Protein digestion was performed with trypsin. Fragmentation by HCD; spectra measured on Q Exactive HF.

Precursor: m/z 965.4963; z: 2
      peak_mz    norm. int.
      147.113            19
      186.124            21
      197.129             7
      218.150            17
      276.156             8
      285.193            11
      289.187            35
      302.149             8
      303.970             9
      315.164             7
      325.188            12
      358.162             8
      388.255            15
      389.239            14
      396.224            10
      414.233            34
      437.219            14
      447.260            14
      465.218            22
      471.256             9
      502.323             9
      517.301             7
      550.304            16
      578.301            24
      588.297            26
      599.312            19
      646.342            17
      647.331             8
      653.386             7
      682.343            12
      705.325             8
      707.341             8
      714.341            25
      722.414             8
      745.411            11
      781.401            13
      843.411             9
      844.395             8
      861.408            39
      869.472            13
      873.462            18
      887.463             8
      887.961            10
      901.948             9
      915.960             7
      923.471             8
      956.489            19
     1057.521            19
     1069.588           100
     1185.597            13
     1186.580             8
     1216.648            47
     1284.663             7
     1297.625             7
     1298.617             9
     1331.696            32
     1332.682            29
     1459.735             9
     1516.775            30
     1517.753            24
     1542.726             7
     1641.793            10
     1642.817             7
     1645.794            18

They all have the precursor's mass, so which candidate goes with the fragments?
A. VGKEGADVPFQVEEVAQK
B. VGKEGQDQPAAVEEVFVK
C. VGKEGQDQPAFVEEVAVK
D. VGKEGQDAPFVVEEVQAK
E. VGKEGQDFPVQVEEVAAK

Candidate E.

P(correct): 99%
Peak annotations: 147.11 (y1); 186.12 (int(GK)); 197.13 (int(PV)); 218.15 (y2); 285.19 (b3); 289.19 (y3); 315.16 (int(GKE)); 325.19 (int(PVQ)); 358.16 (int(VEE)); 388.26 (y4); 396.22 (b4-H2O); 414.23 (b4); 471.26 (b5); 517.30 (y5); 599.31 (b6); 646.34 (y6); 682.34 (int(PVQVEE)); 707.34 (b13++); 714.34 (b7); 745.41 (y7); 843.41 (b8-H2O); 844.40 (b8-NH3); 861.41 (b8); 873.46 (y8); 887.46 (y16++); 887.96 (y16++ M+1); 915.96 (y17++); 956.49 (precursor-H2O++); 1057.52 (b10); 1069.59 (y10); 1185.60 (b11); 1216.65 (y11); 1284.66 (b12); 1331.70 (y12); 1459.74 (y13); 1516.78 (y14); 1542.73 (b14); 1641.79 (b15); 1645.79 (y15)